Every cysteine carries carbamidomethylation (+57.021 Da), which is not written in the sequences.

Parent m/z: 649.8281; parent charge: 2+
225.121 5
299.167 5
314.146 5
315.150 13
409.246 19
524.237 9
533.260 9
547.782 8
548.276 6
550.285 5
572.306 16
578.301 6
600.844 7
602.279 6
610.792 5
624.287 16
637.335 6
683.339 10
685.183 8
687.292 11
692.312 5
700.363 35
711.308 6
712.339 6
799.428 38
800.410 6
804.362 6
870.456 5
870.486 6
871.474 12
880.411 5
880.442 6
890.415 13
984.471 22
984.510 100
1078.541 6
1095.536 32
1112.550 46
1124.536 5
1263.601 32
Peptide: WQNAVQYYVK
Probability: 0.99
PTMs: none | Formula: C62H87N15O16 | Monoisotopic mass: 1297.6455 Da | Mass error: -3.0 ppm | Backbone bonds with an ion: 6 of 9 | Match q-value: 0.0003 | Protein match: WD repeat-containing protein 35 (Wdr35, Q8BND3) | Species: Mus musculus | Measured neutral mass: 1297.642 Da
Peak identities: 409.246 y3, 572.306 y4, 700.363 y5, 799.428 y6, 870.486 y7, 984.510 y8, 315.150 b2, 890.415 b7, 683.339 y5-NH3, 1095.536 y9-NH3, 548.276 y9-NH3^2, 314.146 internal QNA

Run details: The sample derives from Mus musculus. The study asks which proteins interact with or lie close to the radial spoke 3 protein CFAP91 in mouse testis and sperm. Testis lysates from wild-type mice and from Cfap91 knockout mice rescued with a CFAP91-BioID2-3xFLAG transgene were immunoprecipitated with anti-FLAG. Sperm from the same genotypes were biotin-labelled and streptavidin pull-downs were analysed by LC-MS/MS. Experimental condition: method: nanoLC-MS/MS, timsTOF Pro. Digest: trypsin.